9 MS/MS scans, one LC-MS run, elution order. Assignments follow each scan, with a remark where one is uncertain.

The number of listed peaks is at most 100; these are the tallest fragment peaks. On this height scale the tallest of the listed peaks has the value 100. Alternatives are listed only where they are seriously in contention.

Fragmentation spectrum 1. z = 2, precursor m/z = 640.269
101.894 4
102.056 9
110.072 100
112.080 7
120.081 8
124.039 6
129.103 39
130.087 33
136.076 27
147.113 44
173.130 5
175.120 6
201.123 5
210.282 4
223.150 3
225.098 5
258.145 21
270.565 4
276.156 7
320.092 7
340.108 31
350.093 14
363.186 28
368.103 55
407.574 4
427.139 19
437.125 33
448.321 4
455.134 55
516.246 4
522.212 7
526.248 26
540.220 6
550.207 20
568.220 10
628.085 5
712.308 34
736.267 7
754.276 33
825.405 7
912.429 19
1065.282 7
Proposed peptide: C[Pyro-carbamidomethyl]SHSIADYSEK (70%)
Assignments: imm. E (102.06) | imm. H (110.07) | y1-H2O (129.10) | y1-NH3 (130.09) | imm. Y (136.08) | y1 (147.11) | SI-CO internal (173.13) | SI internal (201.12) | SH internal (225.10) | y2-H2O (258.15) | y2 (276.16) | a3 (340.11) | b3-H2O (350.09) | y3 (363.19) | b3 (368.10) | a4 (427.14) | b4-H2O (437.13) | b4 (455.13) | y9-H2O 2+ (516.25) | y4 (526.25) | a5 (540.22) | b5-H2O (550.21) | b5 (568.22) | y6 (712.31) | b7-H2O (736.27) | b7 (754.28) | y7 (825.41) | y8 (912.43)

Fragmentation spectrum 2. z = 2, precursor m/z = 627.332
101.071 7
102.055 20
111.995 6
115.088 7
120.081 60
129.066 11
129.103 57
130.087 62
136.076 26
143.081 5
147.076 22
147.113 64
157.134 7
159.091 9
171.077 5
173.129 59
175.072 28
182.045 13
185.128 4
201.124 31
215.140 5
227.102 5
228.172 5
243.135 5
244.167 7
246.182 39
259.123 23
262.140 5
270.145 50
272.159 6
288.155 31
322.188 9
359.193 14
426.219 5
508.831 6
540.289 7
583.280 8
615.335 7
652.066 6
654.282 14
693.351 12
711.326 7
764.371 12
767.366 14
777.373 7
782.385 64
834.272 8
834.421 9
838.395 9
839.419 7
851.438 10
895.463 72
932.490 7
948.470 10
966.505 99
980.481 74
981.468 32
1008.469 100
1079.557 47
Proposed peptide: SSLAIAQWEVK, carrying a sodium ion in place of a proton (+21.982 Da) at an undetermined site (90%)
Assignments: imm. Q (101.07) | y1-H2O (129.10) | y1-NH3 (130.09) | a2 (147.08) | y1 (147.11) | LA-CO internal (157.13) | imm. W (159.09) | SL-CO internal (173.13) | b2 (175.07) | LA internal (185.13) | SL internal (201.12) | y2-H2O (228.17) | y2 (246.18) | b3-H2O (270.15) | SLA internal (272.16) | b3 (288.16) | b4 (359.19) | y9 2+ (540.29) | y4 (583.28) | y6-H2O (764.37) | y6 (782.39) | y7 (895.46) | y8 (966.51) | a9 (980.48) | b9 (1008.47)

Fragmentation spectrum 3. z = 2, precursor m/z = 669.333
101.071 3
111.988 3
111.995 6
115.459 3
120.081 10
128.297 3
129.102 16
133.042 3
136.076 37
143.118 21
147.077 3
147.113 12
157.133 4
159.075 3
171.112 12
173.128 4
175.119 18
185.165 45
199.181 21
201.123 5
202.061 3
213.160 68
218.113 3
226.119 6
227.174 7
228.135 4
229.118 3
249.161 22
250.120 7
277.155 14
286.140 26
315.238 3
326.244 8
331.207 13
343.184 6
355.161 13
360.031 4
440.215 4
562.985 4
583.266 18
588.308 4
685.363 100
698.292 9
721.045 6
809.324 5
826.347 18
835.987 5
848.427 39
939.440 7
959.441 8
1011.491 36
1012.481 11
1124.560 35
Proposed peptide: GIDLIQN[Deamidated]NMYR (98%)
Assignments: imm. Q (101.07) | imm. Y (136.08) | a2 (143.12) | b2 (171.11) | y1 (175.12) | b3 (286.14) | y4 (583.27) | y5 (698.29) | y6-NH3 (809.32) | y6 (826.35) | y7 (939.44)

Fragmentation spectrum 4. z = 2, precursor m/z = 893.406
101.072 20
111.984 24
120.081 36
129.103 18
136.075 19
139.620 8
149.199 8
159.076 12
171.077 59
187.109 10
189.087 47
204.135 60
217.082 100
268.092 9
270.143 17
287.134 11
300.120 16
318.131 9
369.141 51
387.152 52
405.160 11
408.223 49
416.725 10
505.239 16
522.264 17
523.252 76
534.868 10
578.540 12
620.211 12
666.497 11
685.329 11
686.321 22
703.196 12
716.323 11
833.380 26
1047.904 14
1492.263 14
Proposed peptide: TDTSVSAQYFYN[Deamidated]GFGK (98%)
Assignments: imm. Q (101.07) | imm. F (120.08) | y1-H2O (129.10) | imm. Y (136.08) | SA internal (159.08) | y2-NH3 (187.11) | a2 (189.09) | y2 (204.14) | b2 (217.08) | SAQ internal (287.13) | b3-H2O (300.12) | b3 (318.13) | b4-H2O (387.15) | b4 (405.16) | y4 (408.22) | y5 (523.25) | y6 (686.32) | y7 (833.38)

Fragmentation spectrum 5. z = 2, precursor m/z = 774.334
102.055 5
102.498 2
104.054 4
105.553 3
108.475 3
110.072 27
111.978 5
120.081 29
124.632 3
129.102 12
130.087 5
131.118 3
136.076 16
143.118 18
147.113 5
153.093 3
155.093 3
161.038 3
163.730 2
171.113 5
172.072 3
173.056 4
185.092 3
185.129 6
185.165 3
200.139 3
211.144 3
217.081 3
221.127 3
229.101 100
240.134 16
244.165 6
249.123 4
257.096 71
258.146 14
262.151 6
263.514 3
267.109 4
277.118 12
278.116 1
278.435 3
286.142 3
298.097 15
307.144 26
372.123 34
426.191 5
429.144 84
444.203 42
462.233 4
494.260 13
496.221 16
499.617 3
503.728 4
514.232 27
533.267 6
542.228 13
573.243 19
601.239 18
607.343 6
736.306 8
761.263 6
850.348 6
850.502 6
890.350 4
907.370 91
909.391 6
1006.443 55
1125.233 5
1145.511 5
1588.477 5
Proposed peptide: C[Pyro-carbamidomethyl]IDGIVGNYEHC[Carbamidomethyl]K (75%)
Assignments: imm. E (102.06) | imm. H (110.07) | y1-H2O (129.10) | y1-NH3 (130.09) | imm. Y (136.08) | GI-CO internal (143.12) | y1 (147.11) | GI internal (171.11) | GN internal (172.07) | DG internal (173.06) | a2 (229.10) | b2 (257.10) | EH internal (267.11) | NY internal (278.12) | IDG internal (286.14) | HC[Carbamidomethyl] internal (298.10) | y2 (307.14) | b3 (372.12) | y3-H2O (426.19) | b4 (429.14) | y3 (444.20) | y8 2+ (503.73) | a5 (514.23) | b5 (542.23) | y4 (573.24) | y5 (736.31) | y6 (850.35) | y7-NH3 (890.35) | y7 (907.37) | y8 (1006.44)

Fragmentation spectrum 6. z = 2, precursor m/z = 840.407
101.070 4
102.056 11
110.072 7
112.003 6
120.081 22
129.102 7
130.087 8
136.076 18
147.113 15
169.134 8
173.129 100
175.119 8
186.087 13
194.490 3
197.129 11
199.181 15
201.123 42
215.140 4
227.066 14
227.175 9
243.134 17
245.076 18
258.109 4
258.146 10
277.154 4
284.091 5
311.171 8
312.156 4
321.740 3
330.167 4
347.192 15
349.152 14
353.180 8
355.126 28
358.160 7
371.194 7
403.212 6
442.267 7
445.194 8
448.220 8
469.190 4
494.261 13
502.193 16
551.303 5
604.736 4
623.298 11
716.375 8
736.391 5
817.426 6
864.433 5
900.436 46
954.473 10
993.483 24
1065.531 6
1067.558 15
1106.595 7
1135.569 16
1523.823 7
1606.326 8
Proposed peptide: SLEDEIEQIEFAEK (99%)
Assignments: imm. Q (101.07) | imm. E (102.06) | imm. F (120.08) | y1-H2O (129.10) | y1-NH3 (130.09) | y1 (147.11) | a2 (173.13) | b2 (201.12) | LE-CO internal (215.14) | ED-H2O internal (227.07) | LE internal (243.13) | ED internal (245.08) | EQ internal (258.11) | y2-H2O (258.15) | b3-H2O (312.16) | b3 (330.17) | y3 (347.19) | IEQ-H2O internal (353.18) | LED internal (358.16) | IEQ internal (371.19) | b4 (445.19) | y4 (494.26) | y5 (623.30) | y6 (736.39) | y7 (864.43) | y8 (993.48) | y9 (1106.60)

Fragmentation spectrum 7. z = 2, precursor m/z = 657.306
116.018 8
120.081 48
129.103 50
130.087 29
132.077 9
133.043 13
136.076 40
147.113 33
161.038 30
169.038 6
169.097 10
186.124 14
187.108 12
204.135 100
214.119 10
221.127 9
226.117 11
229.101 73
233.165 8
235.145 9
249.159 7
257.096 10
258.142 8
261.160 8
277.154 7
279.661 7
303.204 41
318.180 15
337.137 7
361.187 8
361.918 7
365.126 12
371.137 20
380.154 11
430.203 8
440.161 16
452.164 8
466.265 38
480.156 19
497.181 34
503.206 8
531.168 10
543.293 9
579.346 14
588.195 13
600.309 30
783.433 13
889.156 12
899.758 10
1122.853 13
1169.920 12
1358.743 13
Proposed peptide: C[Carbamidomethyl]IN[Ammonia-loss]C[Carbamidomethyl]GFIYVGK (70%)
Assignments: imm. F (120.08) | y1-H2O (129.10) | y1-NH3 (130.09) | a1 (133.04) | imm. Y (136.08) | y1 (147.11) | y2-H2O (186.12) | y2-NH3 (187.11) | y2 (204.14) | FI-CO internal (233.17) | IY-CO internal (249.16) | FI internal (261.16) | IY internal (277.15) | y3 (303.20) | GFI internal (318.18) | C[Carbamidomethyl]GF internal (365.13) | b3 (371.14) | y4 (466.27) | b4 (531.17) | y5 (579.35) | b5 (588.20) | y7 (783.43)

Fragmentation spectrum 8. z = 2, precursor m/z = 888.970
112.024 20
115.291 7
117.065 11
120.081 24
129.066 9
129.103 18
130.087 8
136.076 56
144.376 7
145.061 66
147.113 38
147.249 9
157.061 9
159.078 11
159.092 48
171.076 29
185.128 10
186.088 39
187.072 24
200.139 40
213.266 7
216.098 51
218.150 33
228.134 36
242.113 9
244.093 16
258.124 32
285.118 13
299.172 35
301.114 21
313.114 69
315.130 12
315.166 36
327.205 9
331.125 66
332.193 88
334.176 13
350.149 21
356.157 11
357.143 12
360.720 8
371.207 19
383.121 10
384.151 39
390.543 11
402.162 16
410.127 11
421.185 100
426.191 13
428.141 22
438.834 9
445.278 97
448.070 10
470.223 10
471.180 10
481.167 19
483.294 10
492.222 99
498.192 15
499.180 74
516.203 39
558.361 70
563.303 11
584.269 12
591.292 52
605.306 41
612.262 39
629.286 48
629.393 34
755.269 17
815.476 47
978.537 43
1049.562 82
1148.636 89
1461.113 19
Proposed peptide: SGADANIVAYWAILNAK (99%)
Assignments: a2 (117.07) | GA internal (129.07) | y1-H2O (129.10) | y1-NH3 (130.09) | imm. Y (136.08) | b2 (145.06) | y1 (147.11) | AD-CO internal (159.08) | imm. W (159.09) | AI internal (185.13) | AN internal (186.09) | AD internal (187.07) | y2-H2O (200.14) | b3 (216.10) | y2 (218.15) | NI internal (228.13) | GAD internal (244.09) | WA internal (258.12) | ANI internal (299.17) | DAN internal (301.11) | b4-H2O (313.11) | GADA internal (315.13) | y3-NH3 (315.17) | NIV internal (327.21) | b4 (331.13) | y3 (332.19) | VAY internal (334.18) | YW internal (350.15) | WAI internal (371.21) | b5-H2O (384.15) | b5 (402.16) | AYW internal (421.19) | y4 (445.28) | AYWA internal (492.22) | b6-H2O (498.19) | b6-NH3 (499.18) | b6 (516.20) | y5 (558.36) | b7-NH3 (612.26) | b7 (629.29) | y6 (629.39) | y7 (815.48) | y8 (978.54) | y9 (1049.56) | y10 (1148.64)

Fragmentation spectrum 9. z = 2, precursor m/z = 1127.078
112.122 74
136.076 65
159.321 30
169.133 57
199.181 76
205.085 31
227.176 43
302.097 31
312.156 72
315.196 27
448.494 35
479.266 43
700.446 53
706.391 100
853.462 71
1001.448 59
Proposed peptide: LIAN[Deamidated]GEPVDLYDVFGGLGQFK (60%)
Assignments: imm. Y (136.08) | a2 (199.18) | b2 (227.18) | N[Deamidated]GE internal (302.10) | PVD internal (312.16) | y4 (479.27) | y7 (706.39) | y8 (853.46)

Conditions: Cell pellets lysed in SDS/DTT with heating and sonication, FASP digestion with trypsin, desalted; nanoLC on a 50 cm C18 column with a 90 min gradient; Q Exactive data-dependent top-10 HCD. The enzyme used for digestion was trypsin. Instrument of acquisition: Q Exactive.